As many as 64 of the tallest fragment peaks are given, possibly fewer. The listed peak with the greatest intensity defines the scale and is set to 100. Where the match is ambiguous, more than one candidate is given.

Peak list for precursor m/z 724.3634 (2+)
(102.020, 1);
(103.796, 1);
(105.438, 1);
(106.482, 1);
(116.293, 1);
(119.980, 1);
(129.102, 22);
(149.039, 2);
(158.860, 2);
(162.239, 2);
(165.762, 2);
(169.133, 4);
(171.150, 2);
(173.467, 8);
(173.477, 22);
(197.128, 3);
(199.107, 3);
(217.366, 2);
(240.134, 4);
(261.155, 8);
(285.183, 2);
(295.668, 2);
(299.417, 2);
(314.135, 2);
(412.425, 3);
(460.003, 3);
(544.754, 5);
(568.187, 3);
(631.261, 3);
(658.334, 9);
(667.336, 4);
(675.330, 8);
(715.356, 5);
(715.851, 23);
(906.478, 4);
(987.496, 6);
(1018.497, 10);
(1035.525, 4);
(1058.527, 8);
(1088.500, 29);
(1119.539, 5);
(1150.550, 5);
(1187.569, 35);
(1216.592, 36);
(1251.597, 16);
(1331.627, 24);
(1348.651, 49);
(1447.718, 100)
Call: VPTDEARAFAEKN
Confidence in the match: very high, 99%
Competing matches: none close
Modifications: none
Elemental formula: C62H98N18O22
Error: +1.3 ppm
Cleavages seen: 9 of 12
Peak assignments:
169.133  a_2
197.128  b_2
199.107  int PT
261.155  y_2
314.135  int PTD
658.334  b_12++
715.356  precursor-H2O++
715.851  precursor-NH3++
906.478  y_8
987.496  b_9
1018.497  y_9-NH3
1035.525  y_9
1058.527  b_10
1150.550  y_10
1187.569  b_11
1251.597  y_11
1331.627  y_12-NH3
1348.651  y_12
1447.718  precursor

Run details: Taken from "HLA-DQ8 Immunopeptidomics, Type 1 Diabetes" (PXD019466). Sample: Homo sapiens. Peptides presented by HLA-DQ8 were immunopurified from one EBV-transformed B lymphoblastoid cell line to identify linear, spliced and modified peptides. The design is a single sample split into HPLC fractions, with no comparison between conditions. Recorded for this sample: material: B lymphoblastoid cells (EBV-transformed), HLA-DQ8 immunopurified peptides; extract: anti-HLA-DQ immunoaffinity, acid elution. The experiment did not involve protease digestion of the sample. Spectrometer: Orbitrap Fusion.